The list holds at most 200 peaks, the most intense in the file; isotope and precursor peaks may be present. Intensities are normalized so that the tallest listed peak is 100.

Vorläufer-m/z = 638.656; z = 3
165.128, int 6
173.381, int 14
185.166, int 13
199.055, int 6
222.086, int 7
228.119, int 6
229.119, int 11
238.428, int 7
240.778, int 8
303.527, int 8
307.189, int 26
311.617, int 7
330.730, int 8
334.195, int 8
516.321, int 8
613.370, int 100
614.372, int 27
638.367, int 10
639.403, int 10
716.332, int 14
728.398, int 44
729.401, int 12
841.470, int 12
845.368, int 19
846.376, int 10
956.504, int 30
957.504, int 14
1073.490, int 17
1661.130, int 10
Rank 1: VIDMAADELDIDPVEIR (good, 90%)
Mods: none; Backbone bonds with an ion: 7 of 16; Protein: Carbon monoxide dehydrogenase large chain (cutL4, A0A0D8FQ56); Taxon: Ferrimicrobium acidiphilum; Residues whose order the peaks leave open: V1-D7, V14-R17
Annotation: 516.321 -> y4 | 613.370 -> y5 | 307.189 -> y5(2+) | 728.398 -> y6 | 841.470 -> y7 | 956.504 -> y8 | 716.332 -> b7 | 845.368 -> b8 | 1073.490 -> b10 | 185.166 -> a2 | 229.119 -> internal-ID | 614.372 -> y5+i | 729.401 -> y6+i | 846.376 -> b8+i | 957.504 -> y8+i

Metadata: Sample species: Ferrimicrobium acidiphilum DSM 19497. Experimental condition: strain: DSM 19497; material: cells. Protease used: trypsin. Fragmentation was carried out by HCD, with Orbitrap Fusion as the instrument.